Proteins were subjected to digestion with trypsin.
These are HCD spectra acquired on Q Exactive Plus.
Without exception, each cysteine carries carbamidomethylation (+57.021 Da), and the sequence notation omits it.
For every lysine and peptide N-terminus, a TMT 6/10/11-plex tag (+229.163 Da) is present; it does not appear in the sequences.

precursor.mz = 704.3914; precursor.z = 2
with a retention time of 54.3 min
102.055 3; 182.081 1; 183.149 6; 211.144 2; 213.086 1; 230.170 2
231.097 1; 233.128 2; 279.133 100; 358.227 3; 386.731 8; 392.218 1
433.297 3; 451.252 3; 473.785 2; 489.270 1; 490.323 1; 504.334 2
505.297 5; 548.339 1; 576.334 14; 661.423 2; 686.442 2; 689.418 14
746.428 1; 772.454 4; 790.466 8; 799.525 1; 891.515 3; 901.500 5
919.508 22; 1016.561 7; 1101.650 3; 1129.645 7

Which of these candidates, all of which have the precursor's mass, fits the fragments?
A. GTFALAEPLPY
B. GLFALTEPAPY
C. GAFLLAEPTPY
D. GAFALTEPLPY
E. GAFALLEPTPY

(D)
Matched ions (b and y): 8 for A, 3 for B, 5 for C, 12 for D and 7 for E.

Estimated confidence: near certain, 99%
Peak assignments: E immonium (102.055) | y1 (182.081) | PL-28 internal (183.149) | PL internal (211.144) | TE-18 internal (213.086) | tag ion (230.170) | TE internal (231.097) | y2 (279.133) | b2 (358.227) | y3 (392.218) | y4 (489.270) | b3 (505.297) | a4 (548.339) | b4 (576.334) | a5 (661.423) | b5 (689.418) | b6-18 (772.454) | b6 (790.466) | a7 (891.515) | b7-18 (901.500) | b7 (919.508) | b8 (1016.561) | a9 (1101.650) | b9 (1129.645)